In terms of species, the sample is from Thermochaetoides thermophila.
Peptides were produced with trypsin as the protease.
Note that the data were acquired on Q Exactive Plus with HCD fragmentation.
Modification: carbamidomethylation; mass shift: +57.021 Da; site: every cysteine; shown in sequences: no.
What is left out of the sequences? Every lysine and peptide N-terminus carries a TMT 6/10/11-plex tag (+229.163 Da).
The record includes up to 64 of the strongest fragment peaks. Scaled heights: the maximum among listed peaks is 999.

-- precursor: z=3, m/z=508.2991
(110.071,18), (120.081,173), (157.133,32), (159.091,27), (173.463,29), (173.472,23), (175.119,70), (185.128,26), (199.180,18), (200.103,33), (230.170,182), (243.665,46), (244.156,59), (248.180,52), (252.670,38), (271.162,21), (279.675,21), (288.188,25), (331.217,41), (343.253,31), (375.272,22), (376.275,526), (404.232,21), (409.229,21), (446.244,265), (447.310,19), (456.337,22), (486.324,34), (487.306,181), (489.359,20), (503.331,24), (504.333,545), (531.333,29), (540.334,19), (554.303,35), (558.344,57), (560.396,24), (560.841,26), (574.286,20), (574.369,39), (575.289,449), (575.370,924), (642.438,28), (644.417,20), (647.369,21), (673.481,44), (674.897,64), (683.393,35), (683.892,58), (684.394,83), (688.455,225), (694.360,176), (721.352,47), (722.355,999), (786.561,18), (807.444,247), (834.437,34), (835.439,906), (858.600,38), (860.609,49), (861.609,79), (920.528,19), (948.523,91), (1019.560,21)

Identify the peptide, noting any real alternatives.
1. TN(deam)EFLIAQK, probability 0.99

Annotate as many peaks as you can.
b4 at 722.36, y3 at 575.37, b5 at 835.44, y2 at 504.33, y1 at 376.28, b3 at 575.29, b2 at 446.24, a5 at 807.44, y4 at 688.46, whole tag at 230.17, y2-NH3 at 487.31, a4 at 694.36, F immonium at 120.08, b6 at 948.52, y2-NH3²⁺ at 244.16, y3-NH3 at 558.34, b1 at 331.22, y2²⁺ at 252.67, y2-H2O at 486.32, int. AQ at 200.10, int. IA-CO at 157.13, int. IA at 185.13, y3²⁺ at 288.19, y3-NH3²⁺ at 279.68, b7 at 1019.56, a6 at 920.53